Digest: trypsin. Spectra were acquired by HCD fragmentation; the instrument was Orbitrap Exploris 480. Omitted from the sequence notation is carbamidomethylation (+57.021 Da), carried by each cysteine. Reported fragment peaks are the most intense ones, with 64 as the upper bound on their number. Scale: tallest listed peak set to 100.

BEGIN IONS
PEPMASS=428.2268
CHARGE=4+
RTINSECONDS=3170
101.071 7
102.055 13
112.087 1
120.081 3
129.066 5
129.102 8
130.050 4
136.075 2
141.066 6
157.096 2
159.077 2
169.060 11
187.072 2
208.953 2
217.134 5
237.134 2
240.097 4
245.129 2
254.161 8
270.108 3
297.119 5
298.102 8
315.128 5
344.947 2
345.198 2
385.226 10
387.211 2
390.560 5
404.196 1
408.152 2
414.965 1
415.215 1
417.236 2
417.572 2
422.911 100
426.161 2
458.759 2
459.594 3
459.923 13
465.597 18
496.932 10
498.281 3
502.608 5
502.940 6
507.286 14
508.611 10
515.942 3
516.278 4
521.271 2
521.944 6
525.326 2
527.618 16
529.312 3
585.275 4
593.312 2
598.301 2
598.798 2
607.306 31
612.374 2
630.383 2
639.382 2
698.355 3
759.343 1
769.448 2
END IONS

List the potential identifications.
EGEQPRPFPFPRPR (99%)

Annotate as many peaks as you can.
101.071: imm(Q) | 102.055: a1 | 112.087: imm(R-17) | 120.081: imm(F) | 159.077: a2 | 169.060: b2-18 | 187.072: b2 | 217.134: int(PF-28) | 245.129: int(PF) | 254.161: y2-18 | 297.119: int(GEQ-18) | 298.102: b3-18 | 315.128: int(GEQ) | 385.226: y6^2 | 390.560: y9^3 | 422.911: y10^3 | 426.161: b4-18 | 458.759: y7^2 | 465.597: y11^3 | 498.281: int(PRPF) | 507.286: y8^2 | 508.611: y12^3 | 525.326: y4 | 527.618: y13^3 | 769.448: y6

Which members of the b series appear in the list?
b2.

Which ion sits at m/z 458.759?
m/z 458.759 corresponds to y7^2, i.e. the last 7 residues (FPFPRPR), charge 2+.